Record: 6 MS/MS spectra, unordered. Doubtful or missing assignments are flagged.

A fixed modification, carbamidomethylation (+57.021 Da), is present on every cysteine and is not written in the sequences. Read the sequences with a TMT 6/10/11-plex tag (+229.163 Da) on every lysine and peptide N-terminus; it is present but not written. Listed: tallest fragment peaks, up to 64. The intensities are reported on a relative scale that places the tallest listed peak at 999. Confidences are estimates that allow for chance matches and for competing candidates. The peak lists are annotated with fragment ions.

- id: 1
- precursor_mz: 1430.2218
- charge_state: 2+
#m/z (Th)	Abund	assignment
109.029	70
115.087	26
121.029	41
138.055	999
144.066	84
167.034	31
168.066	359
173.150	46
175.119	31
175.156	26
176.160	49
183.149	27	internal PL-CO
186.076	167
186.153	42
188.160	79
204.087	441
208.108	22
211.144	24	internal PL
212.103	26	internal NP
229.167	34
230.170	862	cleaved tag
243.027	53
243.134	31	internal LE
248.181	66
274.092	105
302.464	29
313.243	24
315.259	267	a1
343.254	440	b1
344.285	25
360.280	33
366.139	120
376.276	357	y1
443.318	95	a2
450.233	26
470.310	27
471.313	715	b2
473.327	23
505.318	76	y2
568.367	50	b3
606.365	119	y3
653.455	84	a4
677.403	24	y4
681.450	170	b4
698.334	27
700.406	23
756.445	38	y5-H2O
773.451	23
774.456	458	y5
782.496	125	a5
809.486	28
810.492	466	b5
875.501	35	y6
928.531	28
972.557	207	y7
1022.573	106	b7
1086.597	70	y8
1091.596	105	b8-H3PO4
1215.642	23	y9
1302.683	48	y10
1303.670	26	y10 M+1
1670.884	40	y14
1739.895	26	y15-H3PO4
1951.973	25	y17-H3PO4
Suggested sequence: IQPLEPDS(ph)PTGLSENPTPATEK (confidence 98%)
Modified residues: phosphorylation on S8; Backbone bonds with an ion: 17 of 21

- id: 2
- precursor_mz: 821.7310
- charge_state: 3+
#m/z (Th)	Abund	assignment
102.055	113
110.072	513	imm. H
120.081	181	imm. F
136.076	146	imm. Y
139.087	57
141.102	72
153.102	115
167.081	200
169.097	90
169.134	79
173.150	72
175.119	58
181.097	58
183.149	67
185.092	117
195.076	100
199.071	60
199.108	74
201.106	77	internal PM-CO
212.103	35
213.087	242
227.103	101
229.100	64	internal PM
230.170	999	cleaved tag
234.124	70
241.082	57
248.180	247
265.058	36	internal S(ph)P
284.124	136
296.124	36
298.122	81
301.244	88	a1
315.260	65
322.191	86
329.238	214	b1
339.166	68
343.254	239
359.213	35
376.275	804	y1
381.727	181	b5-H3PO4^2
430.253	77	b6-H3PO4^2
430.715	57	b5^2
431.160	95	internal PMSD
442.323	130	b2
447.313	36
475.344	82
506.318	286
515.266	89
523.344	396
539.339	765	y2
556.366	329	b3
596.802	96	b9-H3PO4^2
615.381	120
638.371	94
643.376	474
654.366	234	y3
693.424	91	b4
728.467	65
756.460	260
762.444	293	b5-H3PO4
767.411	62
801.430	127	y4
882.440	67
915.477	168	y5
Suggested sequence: VLNHS(ph)PMSDASVNFDYK selected as M+1 (confidence 99%)
Modified residues: phosphorylation on S5; Backbone bonds with an ion: 10 of 16

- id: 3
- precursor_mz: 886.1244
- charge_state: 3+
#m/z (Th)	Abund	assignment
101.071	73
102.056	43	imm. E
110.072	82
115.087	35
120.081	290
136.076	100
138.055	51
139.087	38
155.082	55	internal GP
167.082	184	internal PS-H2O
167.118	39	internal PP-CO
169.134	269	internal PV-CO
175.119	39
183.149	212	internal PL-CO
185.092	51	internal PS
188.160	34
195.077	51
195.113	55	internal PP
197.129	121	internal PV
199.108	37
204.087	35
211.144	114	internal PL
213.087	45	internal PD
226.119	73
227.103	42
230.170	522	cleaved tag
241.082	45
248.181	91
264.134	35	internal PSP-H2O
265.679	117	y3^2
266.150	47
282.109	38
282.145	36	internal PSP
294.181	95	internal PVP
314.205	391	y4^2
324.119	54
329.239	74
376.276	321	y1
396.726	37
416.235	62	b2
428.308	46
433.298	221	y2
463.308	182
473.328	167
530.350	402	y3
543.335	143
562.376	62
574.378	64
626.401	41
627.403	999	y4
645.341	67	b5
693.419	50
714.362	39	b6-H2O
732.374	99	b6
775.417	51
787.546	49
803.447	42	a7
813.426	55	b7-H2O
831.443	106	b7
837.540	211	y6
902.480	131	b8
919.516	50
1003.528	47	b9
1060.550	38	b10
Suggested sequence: EGGTASVATGPDS(ph)PSPVPLPPGK (confidence 55%); or EGGTASVATGPDSPS(ph)PVPLPPGK (confidence 45%)
Positional isomers that this scan does not fully resolve.

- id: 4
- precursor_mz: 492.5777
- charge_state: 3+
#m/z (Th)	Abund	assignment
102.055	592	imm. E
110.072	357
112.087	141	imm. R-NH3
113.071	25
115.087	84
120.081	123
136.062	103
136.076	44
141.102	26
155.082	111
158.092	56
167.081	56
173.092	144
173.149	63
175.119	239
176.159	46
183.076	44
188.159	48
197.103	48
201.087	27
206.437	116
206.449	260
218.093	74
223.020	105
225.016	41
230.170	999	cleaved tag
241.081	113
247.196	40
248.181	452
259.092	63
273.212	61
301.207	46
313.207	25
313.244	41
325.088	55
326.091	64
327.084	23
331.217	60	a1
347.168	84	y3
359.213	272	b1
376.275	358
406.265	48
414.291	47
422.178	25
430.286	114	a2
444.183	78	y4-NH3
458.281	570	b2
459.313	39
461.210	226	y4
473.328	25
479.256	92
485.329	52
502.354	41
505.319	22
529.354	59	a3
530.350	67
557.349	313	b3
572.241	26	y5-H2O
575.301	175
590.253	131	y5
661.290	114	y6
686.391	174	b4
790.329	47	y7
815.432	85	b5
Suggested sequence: EVVEEAENGRD (confidence 99%)
Modified residues: only the fixed ones; Backbone bonds with an ion: 8 of 10

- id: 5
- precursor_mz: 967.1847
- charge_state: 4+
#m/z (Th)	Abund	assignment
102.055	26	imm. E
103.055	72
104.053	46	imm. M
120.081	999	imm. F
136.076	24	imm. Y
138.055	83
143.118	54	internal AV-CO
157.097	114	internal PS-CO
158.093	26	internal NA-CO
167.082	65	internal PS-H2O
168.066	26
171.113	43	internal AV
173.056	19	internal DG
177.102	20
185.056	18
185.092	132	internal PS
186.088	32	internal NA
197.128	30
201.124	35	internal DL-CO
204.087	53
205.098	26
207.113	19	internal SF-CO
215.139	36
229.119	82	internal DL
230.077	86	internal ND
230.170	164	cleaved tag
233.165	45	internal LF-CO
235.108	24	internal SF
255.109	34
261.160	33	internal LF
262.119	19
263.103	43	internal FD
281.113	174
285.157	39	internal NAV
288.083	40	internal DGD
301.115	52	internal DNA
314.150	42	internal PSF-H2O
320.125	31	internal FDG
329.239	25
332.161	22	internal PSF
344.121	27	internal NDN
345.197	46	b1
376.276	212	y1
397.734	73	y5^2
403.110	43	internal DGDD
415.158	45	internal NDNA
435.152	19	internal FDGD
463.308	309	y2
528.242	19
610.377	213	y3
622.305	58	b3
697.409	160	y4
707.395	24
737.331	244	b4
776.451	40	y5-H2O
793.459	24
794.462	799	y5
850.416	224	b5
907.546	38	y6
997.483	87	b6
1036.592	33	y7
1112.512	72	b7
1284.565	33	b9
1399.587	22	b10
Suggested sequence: DYNDLFDGDDMS(ph)NAGDFLNDNAVEIPSFSK selected as M+2 (confidence 95%)
Modified residues: phosphorylation on S12; Backbone bonds with an ion: 15 of 29

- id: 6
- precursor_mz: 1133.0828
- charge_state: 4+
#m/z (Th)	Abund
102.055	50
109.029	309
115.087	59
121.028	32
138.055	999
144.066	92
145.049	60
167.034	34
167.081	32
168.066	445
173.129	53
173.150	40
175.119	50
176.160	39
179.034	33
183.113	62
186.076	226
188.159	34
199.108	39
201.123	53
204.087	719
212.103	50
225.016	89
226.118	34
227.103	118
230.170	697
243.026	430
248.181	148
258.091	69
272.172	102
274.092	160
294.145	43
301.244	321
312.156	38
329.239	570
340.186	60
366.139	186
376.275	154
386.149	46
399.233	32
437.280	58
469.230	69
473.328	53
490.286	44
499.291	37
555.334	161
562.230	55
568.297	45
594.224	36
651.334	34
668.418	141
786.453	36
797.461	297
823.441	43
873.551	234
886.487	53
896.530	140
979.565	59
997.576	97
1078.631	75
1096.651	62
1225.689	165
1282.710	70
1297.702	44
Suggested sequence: no peptide assigned

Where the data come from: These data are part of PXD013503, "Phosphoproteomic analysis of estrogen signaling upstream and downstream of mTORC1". Biological source: Homo sapiens. The mass spectrometer used for acquisition was Q Exactive.